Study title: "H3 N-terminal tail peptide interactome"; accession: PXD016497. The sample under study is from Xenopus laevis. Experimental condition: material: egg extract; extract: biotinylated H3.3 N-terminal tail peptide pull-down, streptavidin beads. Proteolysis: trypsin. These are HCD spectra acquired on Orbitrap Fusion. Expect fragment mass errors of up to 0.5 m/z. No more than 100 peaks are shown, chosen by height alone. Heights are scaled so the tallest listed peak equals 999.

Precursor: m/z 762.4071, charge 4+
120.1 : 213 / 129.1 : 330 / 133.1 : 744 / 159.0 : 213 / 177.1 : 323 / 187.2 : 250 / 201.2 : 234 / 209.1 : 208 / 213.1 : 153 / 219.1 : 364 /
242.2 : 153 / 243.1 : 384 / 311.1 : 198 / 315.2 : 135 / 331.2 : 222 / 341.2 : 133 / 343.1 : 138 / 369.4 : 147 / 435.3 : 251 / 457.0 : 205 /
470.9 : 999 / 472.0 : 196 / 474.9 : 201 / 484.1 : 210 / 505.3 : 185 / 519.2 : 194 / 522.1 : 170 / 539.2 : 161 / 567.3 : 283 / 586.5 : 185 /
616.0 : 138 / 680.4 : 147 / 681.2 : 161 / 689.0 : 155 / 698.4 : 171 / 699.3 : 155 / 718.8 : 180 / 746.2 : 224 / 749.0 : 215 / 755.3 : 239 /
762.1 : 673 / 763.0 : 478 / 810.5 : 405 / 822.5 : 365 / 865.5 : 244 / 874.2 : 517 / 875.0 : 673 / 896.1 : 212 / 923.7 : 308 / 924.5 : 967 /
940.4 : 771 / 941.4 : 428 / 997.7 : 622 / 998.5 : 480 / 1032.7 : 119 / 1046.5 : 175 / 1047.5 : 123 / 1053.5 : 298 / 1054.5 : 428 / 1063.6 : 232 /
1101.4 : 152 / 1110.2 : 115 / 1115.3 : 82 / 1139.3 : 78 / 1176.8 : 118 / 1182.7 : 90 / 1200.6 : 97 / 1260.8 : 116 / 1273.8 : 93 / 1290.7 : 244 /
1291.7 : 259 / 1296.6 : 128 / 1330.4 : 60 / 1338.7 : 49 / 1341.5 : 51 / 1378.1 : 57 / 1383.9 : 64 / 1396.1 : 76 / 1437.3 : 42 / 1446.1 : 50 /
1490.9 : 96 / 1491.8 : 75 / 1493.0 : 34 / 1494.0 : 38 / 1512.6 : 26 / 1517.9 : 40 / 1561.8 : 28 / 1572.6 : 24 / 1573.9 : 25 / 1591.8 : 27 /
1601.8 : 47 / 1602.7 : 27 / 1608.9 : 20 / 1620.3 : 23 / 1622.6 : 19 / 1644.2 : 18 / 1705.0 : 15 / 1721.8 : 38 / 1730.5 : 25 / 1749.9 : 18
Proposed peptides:
#1 AHQFTIGNALFVEQTVNILKGFEENVK - very strong, 99%
Modifications: none
Formula: C139H216N36O41
Calculated mass: 3045.5924 Da
Mass error: +2.3 ppm
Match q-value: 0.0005
Protein match: Serine protease inhibitor A6 (serpina6, Q00387)
Residues: 154-180
Organism: Xenopus laevis
Observed mass: 3045.599 Da
Order not shown by the fragments: A1-H2, Q3-F4, T5-I6, E13-Q14, T15-V16, L19-K20, G21-K27
Annotation: 120.1 (imm(F)); 129.1 (y1-H2O); 209.1 (b2); 343.1 (y3-NH3); 435.3 (b8++); 470.9 (b9++); 484.1 (b4); 567.3 (b5-H2O); 680.4 (b6-H2O); 698.4 (b6); 746.2 (y13++); 755.3 (b7); 822.5 (y7); 865.5 (y15-H2O++); 874.2 (y15++); 923.7 (y16++); 940.4 (b9); 941.4 (b9 M+1); 997.7 (y17++); 1046.5 (y9-NH3); 1047.5 (y9-NH3 M+1); 1053.5 (b10); 1054.5 (y18++); 1063.6 (y9); 1176.8 (y10); 1182.7 (b11-H2O); 1200.6 (b11); 1290.7 (y11); 1490.9 (y13); 1491.8 (y13 M+1); 1601.8 (y14-NH3); 1602.7 (y14-NH3 M+1)